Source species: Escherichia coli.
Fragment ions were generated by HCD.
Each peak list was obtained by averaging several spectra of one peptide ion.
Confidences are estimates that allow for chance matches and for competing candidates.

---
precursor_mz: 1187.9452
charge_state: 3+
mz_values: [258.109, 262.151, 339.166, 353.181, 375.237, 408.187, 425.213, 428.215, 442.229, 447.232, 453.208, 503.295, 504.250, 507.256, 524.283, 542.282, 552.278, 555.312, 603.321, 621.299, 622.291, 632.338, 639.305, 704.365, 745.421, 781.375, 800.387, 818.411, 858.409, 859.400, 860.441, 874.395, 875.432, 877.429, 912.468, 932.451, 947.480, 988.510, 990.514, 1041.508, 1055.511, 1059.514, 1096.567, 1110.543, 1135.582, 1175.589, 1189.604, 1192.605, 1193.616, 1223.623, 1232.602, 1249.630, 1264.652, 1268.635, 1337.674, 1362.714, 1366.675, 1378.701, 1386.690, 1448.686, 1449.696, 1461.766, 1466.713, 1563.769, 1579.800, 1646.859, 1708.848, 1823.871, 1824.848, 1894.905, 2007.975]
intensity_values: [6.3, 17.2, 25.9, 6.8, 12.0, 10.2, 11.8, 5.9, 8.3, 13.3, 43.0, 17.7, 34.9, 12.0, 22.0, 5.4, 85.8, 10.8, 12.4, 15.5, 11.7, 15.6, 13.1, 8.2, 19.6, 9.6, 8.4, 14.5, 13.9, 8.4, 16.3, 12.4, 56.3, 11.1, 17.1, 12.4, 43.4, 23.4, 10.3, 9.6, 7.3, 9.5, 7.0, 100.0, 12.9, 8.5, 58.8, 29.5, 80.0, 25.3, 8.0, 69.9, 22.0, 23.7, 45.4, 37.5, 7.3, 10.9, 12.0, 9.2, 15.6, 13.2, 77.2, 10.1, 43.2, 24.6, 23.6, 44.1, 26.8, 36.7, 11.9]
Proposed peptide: E(-18.01)LLLDLFETKIEQLADEIENIYSDLEQLSR
Probability correct: 99%
Mods: cyclisation to pyroglutamate on E1; Formula: C159H253N37O55; Matched intensity: 38%; Protein's organism: Escherichia coli
Ion assignments: 258.109 [internal EQ], 262.151 [y2], 375.237 [y3], 428.215 [internal QLAD], 442.229 [internal EQLA], 503.295 [y4], 632.338 [y5], 745.421 [y6], 860.441 [y7], 947.480 [y8], 1059.514 [y18-H2O^2+], 1110.543 [y9], 1223.623 [y10], 1337.674 [y11], 1449.696 [y12-NH3], 1466.713 [y12], 1579.800 [y13], 1708.848 [y14], 1823.871 [y15], 1824.848 [y15 13C], 1894.905 [y16], 2007.975 [y17]